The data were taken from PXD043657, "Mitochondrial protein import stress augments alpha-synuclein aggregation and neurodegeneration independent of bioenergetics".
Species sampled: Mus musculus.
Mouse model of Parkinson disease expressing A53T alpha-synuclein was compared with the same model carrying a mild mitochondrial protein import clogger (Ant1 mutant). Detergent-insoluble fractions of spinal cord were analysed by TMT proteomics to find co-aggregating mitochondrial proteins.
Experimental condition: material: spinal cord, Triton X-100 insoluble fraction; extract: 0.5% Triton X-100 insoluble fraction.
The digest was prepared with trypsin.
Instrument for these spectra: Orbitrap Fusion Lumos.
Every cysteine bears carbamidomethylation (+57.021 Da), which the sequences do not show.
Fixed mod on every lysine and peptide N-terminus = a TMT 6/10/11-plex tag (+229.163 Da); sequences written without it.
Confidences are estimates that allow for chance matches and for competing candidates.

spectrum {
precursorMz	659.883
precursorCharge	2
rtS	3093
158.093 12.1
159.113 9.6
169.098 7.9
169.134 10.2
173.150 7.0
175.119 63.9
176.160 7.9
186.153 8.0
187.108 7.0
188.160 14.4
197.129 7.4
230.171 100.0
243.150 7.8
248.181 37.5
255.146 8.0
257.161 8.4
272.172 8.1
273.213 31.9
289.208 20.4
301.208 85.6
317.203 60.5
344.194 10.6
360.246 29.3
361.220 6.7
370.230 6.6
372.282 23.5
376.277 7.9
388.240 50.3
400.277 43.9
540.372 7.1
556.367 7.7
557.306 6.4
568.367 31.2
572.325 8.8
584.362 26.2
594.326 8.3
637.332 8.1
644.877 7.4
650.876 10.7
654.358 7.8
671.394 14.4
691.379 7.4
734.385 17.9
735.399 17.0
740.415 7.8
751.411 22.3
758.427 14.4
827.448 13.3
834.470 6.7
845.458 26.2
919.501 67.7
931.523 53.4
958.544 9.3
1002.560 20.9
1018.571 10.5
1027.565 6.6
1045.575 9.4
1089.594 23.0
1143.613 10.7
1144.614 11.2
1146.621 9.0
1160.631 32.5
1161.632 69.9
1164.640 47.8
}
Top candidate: TLQGSELSVR (highly likely)
PTMs: only the fixed ones | Matched intensity: 20% | Bonds covered: 4 of 9 | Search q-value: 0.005 | Protein match: Stabilin-2 (Stab2, Q8R4U0)
Matched peaks: 158.093 is y1-NH3, 175.119 is y1, 230.171 is whole tag, 257.161 is y2-NH3, 344.194 is y3-NH3, 361.220 is y3, 650.876 is precursor-H2O^2, 827.448 is b6-H2O, 845.458 is b6, 958.544 is b7, 1027.565 is b8-H2O, 1045.575 is b8